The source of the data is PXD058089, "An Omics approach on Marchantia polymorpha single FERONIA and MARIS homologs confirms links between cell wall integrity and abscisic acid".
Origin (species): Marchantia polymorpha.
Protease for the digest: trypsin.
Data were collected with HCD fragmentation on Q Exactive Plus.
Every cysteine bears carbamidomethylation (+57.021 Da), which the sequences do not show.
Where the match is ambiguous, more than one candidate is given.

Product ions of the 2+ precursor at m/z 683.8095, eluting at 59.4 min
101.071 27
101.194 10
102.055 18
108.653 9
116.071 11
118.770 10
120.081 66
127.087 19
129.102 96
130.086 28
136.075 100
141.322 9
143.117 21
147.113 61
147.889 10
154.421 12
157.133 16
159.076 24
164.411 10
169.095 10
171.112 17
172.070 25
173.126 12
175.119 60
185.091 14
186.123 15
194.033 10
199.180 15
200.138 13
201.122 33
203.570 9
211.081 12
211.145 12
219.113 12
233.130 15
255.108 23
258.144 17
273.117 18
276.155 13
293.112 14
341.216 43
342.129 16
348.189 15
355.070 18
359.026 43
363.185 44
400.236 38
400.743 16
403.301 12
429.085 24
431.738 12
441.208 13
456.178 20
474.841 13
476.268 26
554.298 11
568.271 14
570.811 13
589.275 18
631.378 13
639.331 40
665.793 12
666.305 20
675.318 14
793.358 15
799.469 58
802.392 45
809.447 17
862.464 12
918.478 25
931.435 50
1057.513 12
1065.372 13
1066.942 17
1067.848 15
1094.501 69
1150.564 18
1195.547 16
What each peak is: 102.055 [imm E], 129.102 [y1-H2O], 130.086 [y1-NH3], 136.075 [imm Y], 147.113 [y1], 172.070 [b2], 255.108 [b3-H2O], 258.144 [y2-H2O], 273.117 [b3], 276.155 [y2], 363.185 [y3], 476.268 [y4], 589.275 [y9-H2O++], 639.331 [y5], 802.392 [y6], 931.435 [y7], 1094.501 [y8], 1195.547 [y9]
Suggested sequence: NGTYEYYLSEK
Est. probability: 99%
Mods: none
Chemical formula: C62H87N13O22
Explained intensity: 39%
Bonds covered: 9 of 10